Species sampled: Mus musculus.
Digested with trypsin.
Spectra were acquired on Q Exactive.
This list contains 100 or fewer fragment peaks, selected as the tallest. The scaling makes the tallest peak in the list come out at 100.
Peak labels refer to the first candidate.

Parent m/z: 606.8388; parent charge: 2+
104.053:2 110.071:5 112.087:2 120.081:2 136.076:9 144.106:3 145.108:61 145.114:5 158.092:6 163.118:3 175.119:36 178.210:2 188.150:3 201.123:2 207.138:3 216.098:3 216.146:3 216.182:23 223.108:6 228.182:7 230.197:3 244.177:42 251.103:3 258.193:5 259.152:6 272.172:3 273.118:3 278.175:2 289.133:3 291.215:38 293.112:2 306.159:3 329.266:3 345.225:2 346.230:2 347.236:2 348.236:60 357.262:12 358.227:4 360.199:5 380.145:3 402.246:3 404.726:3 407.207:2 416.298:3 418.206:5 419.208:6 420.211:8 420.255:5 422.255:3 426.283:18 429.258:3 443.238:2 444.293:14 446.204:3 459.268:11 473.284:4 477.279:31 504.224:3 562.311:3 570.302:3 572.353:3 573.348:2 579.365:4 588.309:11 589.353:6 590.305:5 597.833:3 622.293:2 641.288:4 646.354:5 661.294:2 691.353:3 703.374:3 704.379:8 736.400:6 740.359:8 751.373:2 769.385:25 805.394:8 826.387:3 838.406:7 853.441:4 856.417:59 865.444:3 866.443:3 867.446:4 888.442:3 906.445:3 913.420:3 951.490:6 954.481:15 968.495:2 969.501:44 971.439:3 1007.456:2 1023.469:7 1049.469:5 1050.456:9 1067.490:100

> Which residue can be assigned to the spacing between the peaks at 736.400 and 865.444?
Taking the difference yields 129.044, in agreement with glutamate (E), residue mass 129.043.

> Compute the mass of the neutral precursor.
1211.663 Da, the result of (m/z minus 1.00728) times 2.

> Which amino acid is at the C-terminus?
Lysine, K.

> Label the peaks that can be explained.
y1 (291.215), y2 (348.236), y3 (477.279), y5 (769.385), y6 (856.417), y7 (969.501), b1 (244.177), b2 (357.262), b3 (444.293), b5 (736.400), b6 (865.444), y3-H2O (459.268), y4-H2O (588.309), y5-H2O (751.373), y6-H2O (838.406), y7-H2O (951.490), b3-H2O (426.283), a1 (216.182), a2 (329.266), a3 (416.298), p-H2O^2+ (597.833), internal IS (201.123), internal SY-CO (223.108), internal SY (251.103), internal YE (293.112), internal SYE (380.145), imm Y (136.076), cleaved tag (145.108), b6 isotope (866.443)

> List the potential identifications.
[+144.1021]-VISYEEGK[+144.1021]
How sure: 99%

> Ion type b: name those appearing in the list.
b1, b2, b3, b5 and b6.

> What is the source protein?
GTP-binding protein Rheb (Rheb, Q921J2), residues 128 to 135.

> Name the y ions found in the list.
y1, y2, y3, y5, y6 and y7.

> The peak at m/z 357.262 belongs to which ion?
m/z 357.262: b2, the first 2 residues (VI), charge 1+.